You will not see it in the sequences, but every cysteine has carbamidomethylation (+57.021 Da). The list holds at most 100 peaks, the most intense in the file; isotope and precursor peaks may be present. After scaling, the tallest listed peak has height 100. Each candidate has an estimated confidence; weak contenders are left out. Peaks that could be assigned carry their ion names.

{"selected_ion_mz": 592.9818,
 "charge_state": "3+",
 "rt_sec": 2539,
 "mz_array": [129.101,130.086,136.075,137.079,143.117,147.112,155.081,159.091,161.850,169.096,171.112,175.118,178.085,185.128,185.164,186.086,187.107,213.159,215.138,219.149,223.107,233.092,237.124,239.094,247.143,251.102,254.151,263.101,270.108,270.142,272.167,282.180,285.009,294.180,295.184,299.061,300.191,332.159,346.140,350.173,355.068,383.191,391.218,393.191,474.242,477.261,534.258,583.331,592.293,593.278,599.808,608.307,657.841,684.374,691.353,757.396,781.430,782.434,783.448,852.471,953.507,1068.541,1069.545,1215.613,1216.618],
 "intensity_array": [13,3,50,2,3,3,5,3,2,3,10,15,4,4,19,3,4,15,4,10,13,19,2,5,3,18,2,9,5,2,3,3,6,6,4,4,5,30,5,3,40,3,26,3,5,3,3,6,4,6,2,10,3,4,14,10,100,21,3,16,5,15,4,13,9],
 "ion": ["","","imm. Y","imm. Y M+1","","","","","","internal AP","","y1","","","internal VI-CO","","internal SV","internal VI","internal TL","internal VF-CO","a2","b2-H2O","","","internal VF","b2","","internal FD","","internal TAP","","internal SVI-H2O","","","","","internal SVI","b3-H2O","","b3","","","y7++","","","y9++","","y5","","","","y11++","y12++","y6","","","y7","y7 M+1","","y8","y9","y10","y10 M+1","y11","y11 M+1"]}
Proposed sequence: YSVIVFDTAPTGHTLR
Certainty: 99%
Mods: none; Molecular formula: C81H125N21O24; Calculated monoisotopic mass: 1775.9206 Da; Mass error: +1.7 ppm; Explained intensity: 71%; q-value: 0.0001; Source protein: ATPase ASNA1 homolog (TGGT1_231190, S7WB11); Protein's organism: Toxoplasma gondii; Precursor neutral mass: 1775.924 Da

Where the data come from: Organism: Toxoplasma gondii GT1. Protease: trypsin. MS used: Q Exactive Plus.